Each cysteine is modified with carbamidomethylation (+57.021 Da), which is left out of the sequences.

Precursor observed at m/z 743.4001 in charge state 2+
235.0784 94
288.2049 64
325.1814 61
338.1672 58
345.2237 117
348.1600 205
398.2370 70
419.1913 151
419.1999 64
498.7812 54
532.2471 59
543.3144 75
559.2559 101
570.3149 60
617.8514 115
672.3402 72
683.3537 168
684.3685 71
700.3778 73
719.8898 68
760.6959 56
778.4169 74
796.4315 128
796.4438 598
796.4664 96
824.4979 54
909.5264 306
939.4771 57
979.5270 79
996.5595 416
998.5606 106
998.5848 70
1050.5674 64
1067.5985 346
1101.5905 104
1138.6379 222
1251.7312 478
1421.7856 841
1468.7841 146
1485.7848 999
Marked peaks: 235.08 b2, 288.20 y2, 345.22 y3, 348.16 b3, 419.20 b4, 498.78 y9 2+, 559.26 b6-H2O, 617.85 y12-NH3 2+, 672.34 b7-H2O, 683.35 y6, 778.42 y7-H2O, 796.44 y7, 909.53 y8, 979.53 y9-NH3, 996.56 y9, 1050.57 y10-NH3, 1067.60 y10, 1138.64 y11, 1251.73 y12, 1485.78 precursor
Plausible peptides:
1. SM[Oxidation]IAASILNSHGIR (near certain, 99%)
Modifications: oxidation on M2
Elemental formula: C62H108N20O20S
Share of listed intensity explained: 66%
Backbone bonds with an ion: 9 of 13
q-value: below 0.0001
Observed mass: 1484.786 Da
Order not shown by the fragments: S1-M2, N9-H11, I13-R14

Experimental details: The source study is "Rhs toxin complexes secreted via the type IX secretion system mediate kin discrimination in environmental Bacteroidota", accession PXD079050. The sample was obtained from Chryseobacterium nematophagum. Sample conditions: material: culture supernatant (secreted proteins); time: overnight culture; extract: TCA precipitation. The digestion used trypsin. Data were collected on timsTOF HT.